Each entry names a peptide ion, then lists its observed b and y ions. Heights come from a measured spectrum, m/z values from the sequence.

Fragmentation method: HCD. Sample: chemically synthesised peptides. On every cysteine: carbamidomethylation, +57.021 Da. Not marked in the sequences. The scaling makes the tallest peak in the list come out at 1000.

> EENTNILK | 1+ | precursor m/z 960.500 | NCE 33
147.113,248 y(1)
259.092,268 b(2)
260.197,453 y(2)
373.135,469 b(3)
373.281,419 y(3)
474.183,426 b(4)
487.324,522 y(4)
588.226,859 b(5)
588.372,333 y(5)
701.310,1000 b(6)
702.414,343 y(6)
814.394,108 b(7)
831.457,104 y(7)

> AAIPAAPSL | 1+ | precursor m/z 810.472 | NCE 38
132.102,20 y(1)
143.081,38 b(2)
219.134,206 y(2)
256.166,63 b(3)
316.187,1000 y(3)
353.218,63 b(4)
387.224,175 y(4)
424.255,28 b(5)
495.293,16 b(6)
555.314,90 y(6)
668.398,5 y(7)

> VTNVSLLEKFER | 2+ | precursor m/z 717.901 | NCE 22
175.119,164 y(1)
201.123,119 b(2)
304.162,65 y(2)
315.166,355 b(3)
414.235,318 b(4)
451.230,216 y(3)
501.267,110 b(5)
511.287,43 y(8)++
560.822,91 y(9)++
579.325,346 y(4)
614.351,90 b(6)
617.843,811 y(10)++
668.367,562 y(11)++
708.367,504 y(5)
727.435,113 b(7)
821.452,424 y(6)
856.477,137 b(8)
934.536,240 y(7)
984.572,34 b(9)
1021.568,1000 y(8)
1120.636,94 y(9)
1131.641,40 b(10)
1234.679,192 y(10)
1260.683,124 b(11)